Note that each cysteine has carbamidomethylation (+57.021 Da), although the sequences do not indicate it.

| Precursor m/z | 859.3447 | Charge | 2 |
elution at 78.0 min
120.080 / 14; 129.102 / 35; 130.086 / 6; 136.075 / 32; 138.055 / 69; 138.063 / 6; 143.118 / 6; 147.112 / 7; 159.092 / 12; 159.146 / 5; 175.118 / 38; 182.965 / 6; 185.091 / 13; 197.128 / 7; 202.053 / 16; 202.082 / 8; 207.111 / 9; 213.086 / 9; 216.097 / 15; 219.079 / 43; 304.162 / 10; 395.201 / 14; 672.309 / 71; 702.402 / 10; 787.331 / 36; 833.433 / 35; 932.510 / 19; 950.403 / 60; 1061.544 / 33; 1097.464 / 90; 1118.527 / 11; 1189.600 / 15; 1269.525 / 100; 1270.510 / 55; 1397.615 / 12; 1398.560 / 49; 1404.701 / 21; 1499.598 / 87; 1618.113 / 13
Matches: {"AM[+15.9949]TEGDFYDNYGYR": "99%"}
Calculated monoisotopic mass: 1716.6726 Da
Mass error: +1.3 ppm
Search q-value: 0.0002
Taxon: Mytilus edulis
Observed mass: 1716.675 Da
Assignments:
| m/z | ion |
|---|---|
| 175.118 | y1 |
| 395.201 | y3 |
| 672.309 | y5 |
| 787.331 | y6 |
| 950.403 | y7 |
| 1097.464 | y8 |
| 1269.525 | y10 |
| 1398.560 | y11 |
| 1499.598 | y12 |
| 219.079 | b2 |
| 120.080 | Imm-F |
| 136.075 | Imm-Y |

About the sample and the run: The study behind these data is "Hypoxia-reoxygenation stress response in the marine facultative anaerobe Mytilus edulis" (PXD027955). Sample source (organism): Mytilus edulis. The sample: material: digestive gland mitochondria; extract: phosphoprotein enrichment; treatment: hypoxia-reoxygenation (10 min anoxia, 15 min reoxygenation). Enzyme: trypsin. Note that the instrument was Q Exactive.